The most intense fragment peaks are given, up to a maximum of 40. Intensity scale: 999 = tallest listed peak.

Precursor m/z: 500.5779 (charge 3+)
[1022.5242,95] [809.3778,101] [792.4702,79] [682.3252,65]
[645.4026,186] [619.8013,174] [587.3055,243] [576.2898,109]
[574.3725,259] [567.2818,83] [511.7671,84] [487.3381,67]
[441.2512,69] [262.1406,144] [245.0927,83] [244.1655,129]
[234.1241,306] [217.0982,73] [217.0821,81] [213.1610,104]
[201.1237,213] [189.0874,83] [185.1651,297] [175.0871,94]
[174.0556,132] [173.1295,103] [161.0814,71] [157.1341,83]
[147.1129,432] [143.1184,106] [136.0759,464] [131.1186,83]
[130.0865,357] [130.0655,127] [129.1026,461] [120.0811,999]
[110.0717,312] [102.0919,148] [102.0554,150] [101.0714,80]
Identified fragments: 147.1129 [y1 +K], 487.3381 [y4 +ALR], 574.3725 [y5 +S], 645.4026 [y6 +A], 792.4702 [y7 +F], 1022.5242 [y9 +DD], 511.7671 [y9(2+)], 576.2898 [y10(2+) +E], 619.8013 [y11(2+) +S], 129.1026 [y1-18], 130.0865 [y1-17], 567.2818 [y10-18(2+)], 245.0927 [b2-17], 234.1241 [a2], 189.0874 [int SE-28], 217.0821 [int SE], 102.0554 [Imm-E], 120.0811 [Imm-F]
Matches:
  NFSEDDFASALRK, 0.99
PTMs: none
Chemical formula: C65H98N18O23
Monoisotopic mass: 1498.7052 Da
Error: +4.4 ppm
Bond coverage: 8 of 12
Species: Homo sapiens
Order not fixed by the main ion series: N1-F2, A10-R12

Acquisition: Organism: Homo sapiens. Proteins were proteolysed with trypsin. Spectra were acquired by HCD fragmentation.